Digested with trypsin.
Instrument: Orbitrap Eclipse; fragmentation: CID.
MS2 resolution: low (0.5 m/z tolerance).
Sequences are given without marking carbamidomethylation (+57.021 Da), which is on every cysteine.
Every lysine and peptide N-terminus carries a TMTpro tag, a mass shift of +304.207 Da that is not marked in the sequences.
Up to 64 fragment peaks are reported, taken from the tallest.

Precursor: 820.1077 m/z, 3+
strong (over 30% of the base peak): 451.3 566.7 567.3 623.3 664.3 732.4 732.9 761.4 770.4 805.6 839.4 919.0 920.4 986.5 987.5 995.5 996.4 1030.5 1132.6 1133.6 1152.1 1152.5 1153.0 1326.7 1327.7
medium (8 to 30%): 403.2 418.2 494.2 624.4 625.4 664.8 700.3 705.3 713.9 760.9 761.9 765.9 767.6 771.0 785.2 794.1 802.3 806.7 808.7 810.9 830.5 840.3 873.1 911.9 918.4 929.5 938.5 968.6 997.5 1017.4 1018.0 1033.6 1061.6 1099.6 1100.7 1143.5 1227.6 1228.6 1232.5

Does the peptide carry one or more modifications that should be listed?
No, none to report.

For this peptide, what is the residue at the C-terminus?
That is arginine (R).

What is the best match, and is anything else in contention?
FASGYVGLQVHGVTDVVSYR, secure

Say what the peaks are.
566.7 [y10 2+] | 623.3 [y5] | 624.4 [y5 isotope] | 664.3 [b10 2+] | 732.4 [b11 2+] | 761.4 [b12 2+] | 765.9 [y14 2+] | 810.9 [b13 2+] | 830.5 [b5] | 839.4 [y7] | 840.3 [y7 isotope] | 919.0 [b15 2+] | 929.5 [b6] | 938.5 [y8] | 986.5 [b7] | 987.5 [b7 isotope] | 995.5 [y9] | 1017.4 [b17 2+] | 1061.6 [b18 2+] | 1099.6 [b8] | 1100.7 [b8 isotope] | 1132.6 [y10] | 1133.6 [y10 isotope] | 1227.6 [b9] | 1326.7 [b10] | 1327.7 [b10 isotope]

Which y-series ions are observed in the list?
y5, y7, y8, y9, y10 and y14.

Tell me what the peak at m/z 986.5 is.
That peak, m/z 986.5, is b7: the first 7 residues (FASGYVG), charge 1+.

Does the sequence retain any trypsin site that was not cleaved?
No missed cleavages.